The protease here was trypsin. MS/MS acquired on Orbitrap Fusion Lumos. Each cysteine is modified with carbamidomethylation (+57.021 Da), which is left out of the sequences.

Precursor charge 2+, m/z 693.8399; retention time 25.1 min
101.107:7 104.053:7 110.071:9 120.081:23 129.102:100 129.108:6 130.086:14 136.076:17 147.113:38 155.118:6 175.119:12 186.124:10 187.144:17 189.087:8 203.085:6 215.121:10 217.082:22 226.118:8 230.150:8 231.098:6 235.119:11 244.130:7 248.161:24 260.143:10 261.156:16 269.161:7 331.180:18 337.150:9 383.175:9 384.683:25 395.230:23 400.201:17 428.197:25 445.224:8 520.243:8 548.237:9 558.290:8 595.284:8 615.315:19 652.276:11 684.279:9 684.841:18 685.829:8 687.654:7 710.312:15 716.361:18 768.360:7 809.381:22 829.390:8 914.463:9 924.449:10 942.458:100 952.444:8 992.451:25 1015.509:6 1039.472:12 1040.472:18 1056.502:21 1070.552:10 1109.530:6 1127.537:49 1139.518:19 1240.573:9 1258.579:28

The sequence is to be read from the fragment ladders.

Precursor (2+) at m/z 693.8399: neutral mass 1385.665 Da.

y ladder as read from the C-terminus, with water plus a proton (19.018) as the base:
y1 147.113: +128.095 = K
y2 248.161: +101.048 = T
y3 395.230: +147.069 = F
y4 558.290: +163.060 = Y
y5 615.315: +57.025 = G
y6 716.361: +101.046 = T
y8 942.458: +226.097 = maybe E + P; order not shown
y9 1056.502: +114.044 = N
y10 1127.537: +71.035 = A
y11 1258.579: +131.042 = M
From the end of the y ladder to the whole peptide (MH+): 128.09 = K

b ladder, starting at 1.007 for a proton, read from the N-terminus:
b2 260.143: +259.136 = maybe K + M; order not shown
b3 331.180: +71.037 = A
b4 445.224: +114.044 = N
b(n) 829.390: +384.166 = a stretch of undetermined residues
b(n) 992.451: +163.061 = Y
b(n) 1139.518: +147.067 = F
b(n) 1240.573: +101.055 = T
Mass difference, last b ion to MH+ minus H2O: 128.09 = K

Result: KMAN<226.097>TGYFTK, incomplete where a mass is shown.

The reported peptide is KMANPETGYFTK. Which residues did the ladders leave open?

226.097 Da is PE, whose residues add up to 226.095.
Whole peptide: calculated 1385.665 Da, measured 1385.665.

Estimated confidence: 99%
Ion assignments:
- y1, 147.11
- y2, 248.16
- y3, 395.23
- y4, 558.29
- y5, 615.32
- y6, 716.36
- y8, 942.46
- y9, 1056.50
- y10, 1127.54
- y11, 1258.58
- b2, 260.14
- b3, 331.18
- b4, 445.22
- b8, 829.39
- b9, 992.45
- b10, 1139.52
- b11, 1240.57
- y1-H2O, 129.10
- y1-NH3, 130.09
- y2-H2O, 230.15
- y8-H2O, 924.45
- y9-NH3, 1039.47
- y9-NH3++, 520.24
- y10-H2O, 1109.53
- b4-NH3, 428.20
- a1, 101.11
- precursor-H2O++, 684.84
- internal MA, 203.09
- internal ET, 231.10
- internal PETGY, 548.24
- immonium M, 104.05
- immonium F, 120.08
- immonium Y, 136.08